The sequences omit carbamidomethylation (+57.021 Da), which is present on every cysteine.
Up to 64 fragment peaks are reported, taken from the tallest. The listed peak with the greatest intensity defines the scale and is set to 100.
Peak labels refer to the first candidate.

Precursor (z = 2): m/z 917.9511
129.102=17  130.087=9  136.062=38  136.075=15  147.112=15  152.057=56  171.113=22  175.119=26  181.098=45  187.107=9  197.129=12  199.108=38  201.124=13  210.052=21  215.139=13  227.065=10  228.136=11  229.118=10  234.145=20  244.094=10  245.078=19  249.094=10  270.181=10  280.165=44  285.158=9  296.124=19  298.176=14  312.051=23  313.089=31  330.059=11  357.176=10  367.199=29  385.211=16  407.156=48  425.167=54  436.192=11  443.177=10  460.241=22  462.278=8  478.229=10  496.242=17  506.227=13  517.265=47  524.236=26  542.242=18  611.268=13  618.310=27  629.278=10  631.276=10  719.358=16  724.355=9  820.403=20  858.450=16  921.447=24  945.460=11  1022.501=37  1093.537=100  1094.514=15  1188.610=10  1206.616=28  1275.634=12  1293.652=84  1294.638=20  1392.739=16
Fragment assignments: 129.102 y1-H2O; 130.087 y1-NH3; 147.112 y1; 171.113 PT-CO internal; 181.098 PT-H2O internal; 187.107 VS internal; 199.108 PT internal; 201.124 TV internal; 227.065 b2-H2O; 234.145 y2; 245.078 b2; 280.165 PTV-H2O internal; 298.176 PTV internal; 357.176 TTGP internal; 385.211 PTVS internal; 425.167 b4-H2O; 443.177 b4; 460.241 y4; 517.265 y5; 524.236 b5-H2O; 542.242 b5; 611.268 b6-H2O; 618.310 y6; 629.278 b6; 719.358 y7; 724.355 b7-H2O; 820.403 y8; 921.447 y9; 1022.501 y10; 1093.537 y11; 1188.610 y12-H2O; 1206.616 y12; 1275.634 y13-H2O; 1293.652 y13
Peptide call: EDPTVSIATTTTTGPESK
Probability: 99%
Lower-ranked matches: -
Monoisotopic mass: 1833.8844 Da | Mass error: +1.8 ppm | Bonds covered: 14 of 17 | Organism: Caenorhabditis elegans | Precursor neutral mass: 1833.888 Da | Order taken from the database: E1-D2, P3-T4, P15-E16

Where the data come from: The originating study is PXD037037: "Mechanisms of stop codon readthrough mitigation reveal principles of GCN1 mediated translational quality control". Species in the dataset: Caenorhabditis elegans and Homo sapiens. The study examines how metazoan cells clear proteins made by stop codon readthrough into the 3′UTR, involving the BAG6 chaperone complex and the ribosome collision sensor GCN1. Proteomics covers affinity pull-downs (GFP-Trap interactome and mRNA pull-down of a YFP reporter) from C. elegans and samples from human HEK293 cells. Peptides were generated by digestion with trypsin. Fragmentation: HCD; instrument: Q Exactive HF.